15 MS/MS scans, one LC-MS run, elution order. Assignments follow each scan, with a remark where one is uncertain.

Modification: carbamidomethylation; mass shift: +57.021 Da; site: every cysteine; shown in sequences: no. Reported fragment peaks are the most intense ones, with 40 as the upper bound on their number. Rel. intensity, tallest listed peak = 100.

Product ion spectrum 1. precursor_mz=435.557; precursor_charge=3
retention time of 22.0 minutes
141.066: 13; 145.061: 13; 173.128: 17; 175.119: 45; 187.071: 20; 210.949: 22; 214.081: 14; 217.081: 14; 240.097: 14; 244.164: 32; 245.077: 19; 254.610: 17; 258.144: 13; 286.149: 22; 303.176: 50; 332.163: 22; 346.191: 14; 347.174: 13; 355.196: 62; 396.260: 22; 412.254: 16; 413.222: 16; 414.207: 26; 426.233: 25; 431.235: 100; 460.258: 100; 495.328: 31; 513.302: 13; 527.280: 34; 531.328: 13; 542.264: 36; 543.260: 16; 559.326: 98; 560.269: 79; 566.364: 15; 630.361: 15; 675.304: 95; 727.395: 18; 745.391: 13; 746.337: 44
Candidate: KM(ox)ALVADEQQR [0.99]
Peaks accounted for: 175.119 -> y1, 303.176 -> y2, 431.235 -> y3, 675.304 -> y5, 746.337 -> y6, 347.174 -> b3, 460.258 -> b4, 559.326 -> b5, 630.361 -> b6, 745.391 -> b7, 286.149 -> y2-NH3, 413.222 -> y3-H2O, 414.207 -> y3-NH3, 542.264 -> y4-H2O, 396.260 -> b4-CH4SO, 495.328 -> b5-CH4SO, 566.364 -> b6-CH4SO, 531.328 -> a5, 187.071 -> internal AD, 217.081 -> internal DE-CO, 245.077 -> internal DE, 332.163 -> internal M(ox)AL

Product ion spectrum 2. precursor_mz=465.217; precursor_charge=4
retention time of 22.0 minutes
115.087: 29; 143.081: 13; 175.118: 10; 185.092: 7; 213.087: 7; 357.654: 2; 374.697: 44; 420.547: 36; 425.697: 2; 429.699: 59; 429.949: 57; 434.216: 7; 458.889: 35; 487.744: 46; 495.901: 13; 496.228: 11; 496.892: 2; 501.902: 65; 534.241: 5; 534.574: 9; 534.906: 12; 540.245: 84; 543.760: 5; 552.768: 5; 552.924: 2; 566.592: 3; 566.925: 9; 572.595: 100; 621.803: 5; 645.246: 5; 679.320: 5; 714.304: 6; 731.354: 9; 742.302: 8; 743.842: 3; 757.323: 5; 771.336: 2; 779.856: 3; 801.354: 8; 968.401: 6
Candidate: AAPDEDREPESARMQR [0.99]
Peaks accounted for: 175.118 -> y1, 434.216 -> y3, 374.697 -> y6++, 487.744 -> y8++, 420.547 -> y10+++, 458.889 -> y11+++, 501.902 -> y12+++, 540.245 -> y13+++, 572.595 -> y14+++, 429.699 -> y14++++, 143.081 -> b2, 731.354 -> y6-NH3, 621.803 -> y10-NH3++, 679.320 -> y11-NH3++, 743.842 -> y12-NH3++, 801.354 -> y13-NH3++, 115.087 -> a2, 185.092 -> internal PD-CO, 213.087 -> internal PD, 742.302 -> internal PDEDRE, 429.949 -> y14++++ isotope

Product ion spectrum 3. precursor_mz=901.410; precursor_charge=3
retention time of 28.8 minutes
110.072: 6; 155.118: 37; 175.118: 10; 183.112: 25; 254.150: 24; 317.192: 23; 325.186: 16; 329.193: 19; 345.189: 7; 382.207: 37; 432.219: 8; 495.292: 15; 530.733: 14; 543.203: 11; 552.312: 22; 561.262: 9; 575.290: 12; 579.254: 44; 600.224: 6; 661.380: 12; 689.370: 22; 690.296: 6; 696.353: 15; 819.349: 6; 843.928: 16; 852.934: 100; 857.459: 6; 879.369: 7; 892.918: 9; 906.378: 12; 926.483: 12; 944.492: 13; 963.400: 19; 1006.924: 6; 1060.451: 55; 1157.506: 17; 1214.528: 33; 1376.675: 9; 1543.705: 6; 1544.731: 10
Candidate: (ac)-AAAAGLGHPASPGGSEDGPPGSEEEDAAR [0.90]
Peaks accounted for: 175.118 -> y1, 317.192 -> y3, 432.219 -> y4, 561.262 -> y5, 819.349 -> y7, 906.378 -> y8, 963.400 -> y9, 1060.451 -> y10, 530.733 -> y10++, 1157.506 -> y11, 579.254 -> y11++, 1214.528 -> y12, 543.203 -> internal PGGSED, 110.072 -> H immonium

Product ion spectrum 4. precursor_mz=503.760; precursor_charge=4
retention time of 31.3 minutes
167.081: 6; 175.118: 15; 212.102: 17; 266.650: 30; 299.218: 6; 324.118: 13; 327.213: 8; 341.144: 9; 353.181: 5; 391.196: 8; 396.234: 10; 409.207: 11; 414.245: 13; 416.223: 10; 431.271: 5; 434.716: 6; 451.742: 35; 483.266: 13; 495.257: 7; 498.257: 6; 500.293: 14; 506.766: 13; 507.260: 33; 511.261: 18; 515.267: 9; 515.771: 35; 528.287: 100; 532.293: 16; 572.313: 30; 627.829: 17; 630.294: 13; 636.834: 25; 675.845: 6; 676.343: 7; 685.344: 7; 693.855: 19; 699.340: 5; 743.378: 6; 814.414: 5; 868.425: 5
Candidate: RGLSNPNELQAAIDSNRR selected as M+1 [0.85]
Peaks accounted for: 175.118 -> y1, 532.293 -> y4, 266.650 -> y4++, 416.223 -> y7++, 451.742 -> y8++, 515.771 -> y9++, 572.313 -> y10++, 636.834 -> y11++, 693.855 -> y12++, 495.257 -> y13+++, 327.213 -> b3, 414.245 -> b4, 528.287 -> b5, 868.425 -> b8, 434.716 -> b8++, 515.267 -> y4-NH3, 630.294 -> y5-NH3, 743.378 -> y6-NH3, 814.414 -> y7-NH3, 506.766 -> y9-H2O++, 507.260 -> y9-NH3++, 627.829 -> y11-H2O++, 685.344 -> y12-NH3++, 396.234 -> b4-H2O, 511.261 -> b5-NH3, 299.218 -> a3, 500.293 -> a5, 212.102 -> internal NP, 341.144 -> internal PNE

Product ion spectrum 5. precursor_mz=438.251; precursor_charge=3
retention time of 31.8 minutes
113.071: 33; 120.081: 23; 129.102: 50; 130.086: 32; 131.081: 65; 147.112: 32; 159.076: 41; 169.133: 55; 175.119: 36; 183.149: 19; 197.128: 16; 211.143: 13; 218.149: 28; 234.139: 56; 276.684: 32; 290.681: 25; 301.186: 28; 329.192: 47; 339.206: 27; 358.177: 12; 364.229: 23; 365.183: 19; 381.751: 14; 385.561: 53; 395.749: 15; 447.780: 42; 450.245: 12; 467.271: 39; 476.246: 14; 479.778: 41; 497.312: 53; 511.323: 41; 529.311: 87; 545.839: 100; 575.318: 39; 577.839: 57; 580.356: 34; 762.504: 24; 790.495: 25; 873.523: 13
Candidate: GTPVNRIPIM(ox)AK [0.99]
Peaks accounted for: 147.112 -> y1, 218.149 -> y2, 365.183 -> y3, 575.318 -> y5, 479.778 -> y8++, 529.311 -> y9++, 577.839 -> y10++, 385.561 -> y10+++, 159.076 -> b2, 129.102 -> y1-H2O, 130.086 -> y1-NH3, 301.186 -> y3-CH4SO, 511.323 -> y5-CH4SO, 447.780 -> y8-CH4SO++, 497.312 -> y9-CH4SO++, 545.839 -> y10-CH4SO++, 131.081 -> a2, 358.177 -> internal PIM(ox), 467.271 -> internal PVNR, 580.356 -> internal PVNRI

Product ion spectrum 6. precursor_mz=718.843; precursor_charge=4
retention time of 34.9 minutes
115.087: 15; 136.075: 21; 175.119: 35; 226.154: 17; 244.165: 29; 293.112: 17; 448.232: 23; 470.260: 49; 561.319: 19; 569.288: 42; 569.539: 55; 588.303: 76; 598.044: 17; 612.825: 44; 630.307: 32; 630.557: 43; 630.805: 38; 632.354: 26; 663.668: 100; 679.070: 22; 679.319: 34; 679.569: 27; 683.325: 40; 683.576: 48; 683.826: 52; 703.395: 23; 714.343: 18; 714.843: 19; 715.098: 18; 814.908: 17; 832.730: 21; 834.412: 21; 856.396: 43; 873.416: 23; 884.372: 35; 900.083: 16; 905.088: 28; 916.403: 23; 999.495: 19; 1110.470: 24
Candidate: AAPDEDREPESARMQRAQMAALAAMR [0.90]
Peaks accounted for: 175.119 -> y1, 448.232 -> y4, 561.319 -> y5, 632.354 -> y6, 703.395 -> y7, 588.303 -> y16+++, 663.668 -> y18+++, 683.325 -> y24++++, 884.372 -> b8, 1110.470 -> b10, 832.730 -> b23+++, 856.396 -> b24+++, 900.083 -> b25+++, 115.087 -> a2, 714.343 -> precursor-H2O++++, 683.576 -> y24++++ isotope, 683.826 -> y24++++ 2nd isotope

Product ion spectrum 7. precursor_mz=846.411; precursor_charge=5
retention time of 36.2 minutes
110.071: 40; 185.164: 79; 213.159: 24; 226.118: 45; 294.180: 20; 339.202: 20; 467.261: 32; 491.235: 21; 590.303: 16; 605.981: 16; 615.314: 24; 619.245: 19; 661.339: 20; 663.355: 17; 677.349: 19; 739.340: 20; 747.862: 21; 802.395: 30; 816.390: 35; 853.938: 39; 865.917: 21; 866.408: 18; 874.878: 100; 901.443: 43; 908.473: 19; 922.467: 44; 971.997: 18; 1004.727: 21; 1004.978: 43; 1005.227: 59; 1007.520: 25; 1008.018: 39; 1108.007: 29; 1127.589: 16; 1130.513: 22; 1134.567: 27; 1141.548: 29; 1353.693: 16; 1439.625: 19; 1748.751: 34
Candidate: VLGGQERPGPGPAHPGGAAHVAPQLQPPDHGDWTYEEQFK [0.90]
Peaks accounted for: 294.180 -> y2, 1130.513 -> y8, 1439.625 -> y11, 1748.751 -> y14, 874.878 -> y14++, 1108.007 -> y18++, 213.159 -> b2, 1353.693 -> b14, 677.349 -> b14++, 853.938 -> b19++, 922.467 -> b20++, 615.314 -> b20+++, 971.997 -> b21++, 1007.520 -> b22++, 1127.589 -> b12-H2O, 185.164 -> a2, 226.118 -> internal PQ, 339.202 -> internal PQL, 467.261 -> internal PQLQ, 491.235 -> internal PGGAAH, 619.245 -> internal PPDHGD, 110.071 -> H immonium, 1008.018 -> b22++ isotope

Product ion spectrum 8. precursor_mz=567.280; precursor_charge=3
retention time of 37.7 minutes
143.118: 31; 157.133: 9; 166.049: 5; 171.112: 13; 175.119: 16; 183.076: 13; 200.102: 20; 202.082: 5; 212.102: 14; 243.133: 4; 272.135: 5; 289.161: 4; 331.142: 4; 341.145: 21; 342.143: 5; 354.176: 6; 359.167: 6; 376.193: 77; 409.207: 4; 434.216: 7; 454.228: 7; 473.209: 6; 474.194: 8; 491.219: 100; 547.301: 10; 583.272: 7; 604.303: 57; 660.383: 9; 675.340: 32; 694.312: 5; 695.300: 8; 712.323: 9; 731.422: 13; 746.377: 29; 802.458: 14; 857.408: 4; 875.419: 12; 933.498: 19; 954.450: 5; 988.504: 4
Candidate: GLSNPNELQ(deam)AAIDSNR [0.99]
Peaks accounted for: 175.119 -> y1, 289.161 -> y2, 376.193 -> y3, 491.219 -> y4, 604.303 -> y5, 675.340 -> y6, 746.377 -> y7, 875.419 -> y8, 988.504 -> y9, 171.112 -> b2, 712.323 -> b7, 954.450 -> b9, 272.135 -> y2-NH3, 359.167 -> y3-NH3, 473.209 -> y4-H2O, 474.194 -> y4-NH3, 857.408 -> y8-H2O, 354.176 -> b4-H2O, 694.312 -> b7-H2O, 695.300 -> b7-NH3, 143.118 -> a2, 202.082 -> internal SN, 212.102 -> internal NP, 243.133 -> internal EL, 341.145 -> internal PNE, 454.228 -> internal PNEL, 583.272 -> internal PNELQ(deam)

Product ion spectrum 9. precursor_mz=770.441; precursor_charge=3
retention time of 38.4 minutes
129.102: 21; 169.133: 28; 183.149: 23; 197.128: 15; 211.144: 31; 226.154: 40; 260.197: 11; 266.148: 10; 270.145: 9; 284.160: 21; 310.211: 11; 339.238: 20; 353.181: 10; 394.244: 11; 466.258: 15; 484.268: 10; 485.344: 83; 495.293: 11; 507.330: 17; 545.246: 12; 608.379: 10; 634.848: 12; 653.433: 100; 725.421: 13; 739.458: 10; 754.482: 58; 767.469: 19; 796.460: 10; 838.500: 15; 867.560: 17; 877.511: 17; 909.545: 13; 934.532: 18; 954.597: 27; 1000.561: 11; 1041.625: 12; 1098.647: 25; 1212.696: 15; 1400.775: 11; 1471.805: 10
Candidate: LPVSSLGLAASTNGSSITPAPKIK [0.99]
Peaks accounted for: 260.197 -> y2, 485.344 -> y4, 653.433 -> y6, 754.482 -> y7, 867.560 -> y8, 954.597 -> y9, 1041.625 -> y10, 1098.647 -> y11, 1212.696 -> y12, 1400.775 -> y14, 1471.805 -> y15, 1000.561 -> y21++, 211.144 -> b2, 310.211 -> b3, 484.268 -> b5, 767.469 -> b8, 838.500 -> b9, 909.545 -> b10, 129.102 -> y1-H2O, 466.258 -> b5-H2O, 183.149 -> a2, 169.133 -> internal PV-CO, 197.128 -> internal PV, 226.154 -> internal PK, 266.148 -> internal PAP, 270.145 -> internal TPA, 284.160 -> internal PVS, 339.238 -> internal PKI, 394.244 -> internal PAPK, 507.330 -> internal PAPKI

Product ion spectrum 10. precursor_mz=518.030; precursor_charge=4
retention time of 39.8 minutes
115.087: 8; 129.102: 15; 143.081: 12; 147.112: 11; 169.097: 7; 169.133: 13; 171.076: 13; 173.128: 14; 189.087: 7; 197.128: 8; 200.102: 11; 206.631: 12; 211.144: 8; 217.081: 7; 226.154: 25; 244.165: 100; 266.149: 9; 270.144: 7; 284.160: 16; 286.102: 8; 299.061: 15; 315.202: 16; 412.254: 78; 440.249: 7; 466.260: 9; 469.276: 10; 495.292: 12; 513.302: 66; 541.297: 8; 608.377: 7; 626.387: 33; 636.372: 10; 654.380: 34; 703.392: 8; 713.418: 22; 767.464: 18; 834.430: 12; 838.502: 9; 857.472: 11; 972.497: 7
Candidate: LPVSSLGLAASTN(deam)GSSITPAPK [0.98]
Peaks accounted for: 147.112 -> y1, 244.165 -> y2, 315.202 -> y3, 412.254 -> y4, 206.631 -> y4++, 513.302 -> y5, 626.387 -> y6, 713.418 -> y7, 857.472 -> y9, 972.497 -> y10, 211.144 -> b2, 654.380 -> b7, 767.464 -> b8, 838.502 -> b9, 129.102 -> y1-H2O, 226.154 -> y2-H2O, 495.292 -> y5-H2O, 608.377 -> y6-H2O, 466.260 -> b5-H2O, 636.372 -> b7-H2O, 115.087 -> internal AA-CO, 143.081 -> internal AA, 169.097 -> internal PA, 169.133 -> internal PV-CO, 171.076 -> internal ST-H2O, 189.087 -> internal ST, 197.128 -> internal PV, 217.081 -> internal TN(deam), 266.149 -> internal PAP, 270.144 -> internal TPA, 284.160 -> internal PVS, 541.297 -> internal PVSSLG

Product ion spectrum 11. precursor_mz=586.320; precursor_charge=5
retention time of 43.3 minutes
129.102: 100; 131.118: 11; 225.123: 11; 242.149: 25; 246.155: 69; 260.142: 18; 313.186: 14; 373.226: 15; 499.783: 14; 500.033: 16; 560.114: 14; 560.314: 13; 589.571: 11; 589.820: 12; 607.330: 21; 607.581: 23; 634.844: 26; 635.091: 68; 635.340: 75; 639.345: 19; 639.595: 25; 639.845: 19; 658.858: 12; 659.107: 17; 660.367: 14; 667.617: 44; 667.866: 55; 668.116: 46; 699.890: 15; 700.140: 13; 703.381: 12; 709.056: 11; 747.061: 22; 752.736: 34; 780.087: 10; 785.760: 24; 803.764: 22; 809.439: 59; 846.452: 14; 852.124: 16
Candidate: MKLQAVMETLLQRQQRARQELEAR selected as M+1 [0.80]
Peaks accounted for: 246.155 -> y2, 709.056 -> y17+++, 752.736 -> y18+++, 785.760 -> y19+++, 809.439 -> y20+++, 852.124 -> y21+++, 260.142 -> b2, 373.226 -> b3, 313.186 -> internal LQA

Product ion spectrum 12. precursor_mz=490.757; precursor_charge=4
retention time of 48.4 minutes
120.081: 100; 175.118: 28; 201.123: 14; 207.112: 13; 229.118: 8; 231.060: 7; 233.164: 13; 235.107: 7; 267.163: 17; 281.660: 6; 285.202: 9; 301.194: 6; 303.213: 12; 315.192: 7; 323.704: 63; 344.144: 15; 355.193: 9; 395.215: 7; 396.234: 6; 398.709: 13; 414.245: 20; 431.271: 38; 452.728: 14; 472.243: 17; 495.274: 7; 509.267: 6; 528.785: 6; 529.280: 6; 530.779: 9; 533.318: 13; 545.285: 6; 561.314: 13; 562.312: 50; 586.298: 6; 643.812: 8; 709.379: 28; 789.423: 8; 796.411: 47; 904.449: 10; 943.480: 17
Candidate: RKEFLDDLFSFMQKR [0.99]
Peaks accounted for: 175.118 -> y1, 303.213 -> y2, 431.271 -> y3, 562.312 -> y4, 281.660 -> y4++, 709.379 -> y5, 355.193 -> y5++, 796.411 -> y6, 398.709 -> y6++, 943.480 -> y7, 472.243 -> y7++, 528.785 -> y8++, 586.298 -> y9++, 643.812 -> y10++, 285.202 -> b2, 414.245 -> b3, 561.314 -> b4, 789.423 -> b6, 395.215 -> b6++, 904.449 -> b7, 452.728 -> b7++, 509.267 -> b8++, 545.285 -> y4-NH3, 396.234 -> b3-H2O, 533.318 -> a4, 201.123 -> internal LD-CO, 207.112 -> internal FS-CO, 229.118 -> internal LD, 231.060 -> internal DD, 235.107 -> internal FS, 344.144 -> internal LDD, 120.081 -> F immonium

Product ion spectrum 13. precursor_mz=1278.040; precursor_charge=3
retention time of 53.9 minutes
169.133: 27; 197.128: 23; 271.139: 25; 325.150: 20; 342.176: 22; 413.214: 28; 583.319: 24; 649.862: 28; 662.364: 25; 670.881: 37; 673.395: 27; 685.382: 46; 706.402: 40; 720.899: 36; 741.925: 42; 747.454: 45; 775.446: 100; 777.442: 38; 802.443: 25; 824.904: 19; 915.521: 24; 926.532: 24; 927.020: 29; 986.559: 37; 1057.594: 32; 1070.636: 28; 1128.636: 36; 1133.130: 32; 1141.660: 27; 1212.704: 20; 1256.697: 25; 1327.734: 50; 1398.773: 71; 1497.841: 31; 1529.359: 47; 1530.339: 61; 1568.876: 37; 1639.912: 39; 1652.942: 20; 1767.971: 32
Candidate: LPVSLAGHPVVAAQAAAVQAAAAQAAVAAQAAALEQLREK [0.99]
Peaks accounted for: 673.395 -> y5, 802.443 -> y6, 915.521 -> y7, 986.559 -> y8, 1057.594 -> y9, 1128.636 -> y10, 1256.697 -> y11, 1327.734 -> y12, 1398.773 -> y13, 1497.841 -> y14, 1568.876 -> y15, 1639.912 -> y16, 1767.971 -> y17, 1529.359 -> y32++, 775.446 -> b8, 1070.636 -> b11, 1141.660 -> b12, 1212.704 -> b13, 670.881 -> b14++, 706.402 -> b15++, 741.925 -> b16++, 777.442 -> b17++, 1652.942 -> b18, 926.532 -> b20++, 662.364 -> b14-NH3++, 747.454 -> a8, 169.133 -> internal PV-CO, 197.128 -> internal PV, 271.139 -> internal AAQ, 342.176 -> internal AAQA

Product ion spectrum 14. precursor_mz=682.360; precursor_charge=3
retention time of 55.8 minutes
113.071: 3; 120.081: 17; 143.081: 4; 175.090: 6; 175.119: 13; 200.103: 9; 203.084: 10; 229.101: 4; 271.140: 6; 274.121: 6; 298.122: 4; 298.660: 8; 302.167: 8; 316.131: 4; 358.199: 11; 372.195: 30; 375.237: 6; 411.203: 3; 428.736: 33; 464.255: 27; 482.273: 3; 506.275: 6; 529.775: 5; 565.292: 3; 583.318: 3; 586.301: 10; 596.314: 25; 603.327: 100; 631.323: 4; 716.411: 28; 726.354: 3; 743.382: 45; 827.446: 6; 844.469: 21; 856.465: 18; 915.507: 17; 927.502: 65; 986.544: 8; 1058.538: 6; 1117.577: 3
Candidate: (ac)-ALQQNFLAMAAQLPMSIR [0.99]
Peaks accounted for: 175.119 -> y1, 375.237 -> y3, 506.275 -> y4, 603.327 -> y5, 302.167 -> y5++, 716.411 -> y6, 844.469 -> y7, 915.507 -> y8, 986.544 -> y9, 1117.577 -> y10, 586.301 -> y5-NH3, 827.446 -> y7-NH3, 726.354 -> b6-H2O, 143.081 -> internal AA, 175.090 -> internal AM-CO, 200.103 -> internal AQ, 203.084 -> internal AM, 229.101 -> internal PM, 271.140 -> internal AAQ, 274.121 -> internal AMA, 298.122 -> internal PMS-H2O, 316.131 -> internal PMS, 120.081 -> F immonium

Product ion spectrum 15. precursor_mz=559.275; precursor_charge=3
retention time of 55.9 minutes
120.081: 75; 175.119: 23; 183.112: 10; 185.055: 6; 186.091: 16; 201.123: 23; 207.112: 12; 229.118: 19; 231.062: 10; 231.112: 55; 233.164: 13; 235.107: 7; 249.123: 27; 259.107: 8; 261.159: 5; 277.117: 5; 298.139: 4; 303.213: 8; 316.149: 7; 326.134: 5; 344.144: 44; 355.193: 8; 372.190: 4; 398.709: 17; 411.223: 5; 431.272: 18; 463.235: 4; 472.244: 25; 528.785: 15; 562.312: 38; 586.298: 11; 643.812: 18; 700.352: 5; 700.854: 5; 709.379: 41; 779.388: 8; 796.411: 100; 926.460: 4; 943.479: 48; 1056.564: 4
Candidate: EFLDDLFSFMQKR [0.99]
Peaks accounted for: 175.119 -> y1, 303.213 -> y2, 431.272 -> y3, 562.312 -> y4, 709.379 -> y5, 355.193 -> y5++, 796.411 -> y6, 398.709 -> y6++, 943.479 -> y7, 472.244 -> y7++, 1056.564 -> y8, 528.785 -> y8++, 586.298 -> y9++, 643.812 -> y10++, 700.352 -> y11++, 277.117 -> b2, 779.388 -> y6-NH3, 926.460 -> y7-NH3, 463.235 -> y7-H2O++, 259.107 -> b2-H2O, 372.190 -> b3-H2O, 249.123 -> a2, 201.123 -> internal LD-CO, 207.112 -> internal FS-CO, 229.118 -> internal LD, 231.062 -> internal DD, 233.164 -> internal FL-CO, 235.107 -> internal FS, 261.159 -> internal FL, 344.144 -> internal LDD, 120.081 -> F immonium, 700.854 -> y11++ isotope

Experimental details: The biological source of the sample is Homo sapiens. Enzymatic digestion was performed using trypsin. For these spectra the fragmentation method was HCD.